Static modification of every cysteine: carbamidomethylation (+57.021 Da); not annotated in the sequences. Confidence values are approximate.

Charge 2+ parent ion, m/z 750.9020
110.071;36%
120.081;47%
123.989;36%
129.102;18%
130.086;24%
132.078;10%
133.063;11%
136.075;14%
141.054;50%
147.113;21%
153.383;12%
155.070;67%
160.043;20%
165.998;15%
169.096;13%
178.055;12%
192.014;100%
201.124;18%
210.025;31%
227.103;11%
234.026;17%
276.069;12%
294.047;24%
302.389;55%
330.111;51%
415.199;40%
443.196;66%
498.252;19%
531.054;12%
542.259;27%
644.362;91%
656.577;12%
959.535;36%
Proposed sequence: [Gln->pyro-Glu]-QSMLVTTIPATLDK (90%)
Theoretical neutral mass: 1499.7905 Da
Matched intensity: 38%
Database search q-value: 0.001
Assigned peaks: 147.113: y1, 644.362: y6, 959.535: y9, 330.111: b3, 443.196: b4, 542.259: b5, 129.102: y1-18, 130.086: y1-17, 415.199: a4, 498.252: int(PATLD)

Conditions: Digested with trypsin. For these measurements the instrument was Orbitrap Fusion. Charge deconvolution was applied to those fragments whose charge was readable.